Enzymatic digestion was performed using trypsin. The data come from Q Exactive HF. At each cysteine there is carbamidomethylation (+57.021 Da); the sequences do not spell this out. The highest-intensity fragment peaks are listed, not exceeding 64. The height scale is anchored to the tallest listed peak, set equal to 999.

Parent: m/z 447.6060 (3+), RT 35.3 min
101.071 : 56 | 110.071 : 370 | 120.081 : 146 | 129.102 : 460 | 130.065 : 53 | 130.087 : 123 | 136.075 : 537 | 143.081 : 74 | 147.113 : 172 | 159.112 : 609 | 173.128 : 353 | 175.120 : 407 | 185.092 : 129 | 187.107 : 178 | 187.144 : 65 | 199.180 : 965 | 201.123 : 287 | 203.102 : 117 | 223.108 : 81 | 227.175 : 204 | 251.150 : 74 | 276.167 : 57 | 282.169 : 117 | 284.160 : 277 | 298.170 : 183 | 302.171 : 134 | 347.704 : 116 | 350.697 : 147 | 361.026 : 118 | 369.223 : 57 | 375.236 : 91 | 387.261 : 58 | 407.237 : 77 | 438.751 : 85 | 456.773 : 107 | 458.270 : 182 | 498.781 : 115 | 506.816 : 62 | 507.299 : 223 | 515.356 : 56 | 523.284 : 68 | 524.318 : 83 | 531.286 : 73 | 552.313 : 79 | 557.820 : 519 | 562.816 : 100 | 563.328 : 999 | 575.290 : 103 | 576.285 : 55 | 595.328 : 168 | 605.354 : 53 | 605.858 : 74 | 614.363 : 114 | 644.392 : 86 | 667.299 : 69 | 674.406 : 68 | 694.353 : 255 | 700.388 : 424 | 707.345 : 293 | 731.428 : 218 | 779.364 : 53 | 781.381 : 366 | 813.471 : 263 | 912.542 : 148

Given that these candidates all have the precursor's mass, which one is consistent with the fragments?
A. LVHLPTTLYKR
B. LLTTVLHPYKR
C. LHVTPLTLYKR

Option B.

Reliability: 0.99
Fragment assignments: 175.12 y1, 563.33 y4, 282.17 y4^2+, 700.39 y5, 350.70 y5^2+, 813.47 y6, 407.24 y6^2+, 912.54 y7, 456.77 y7^2+, 507.30 y8^2+, 557.82 y9^2+, 614.36 y10^2+, 227.18 b2, 498.78 y8-17^2+, 605.35 y10-18^2+, 199.18 a2, 173.13 int. TV-28, 185.09 int. TT-18, 201.12 int. TV, 203.10 int. TT, 251.15 int. LH, 284.16 int. TTV-18, 302.17 int. TTV, 110.07 imm(H), 136.08 imm(Y), 605.86 y10-18^2+ isotope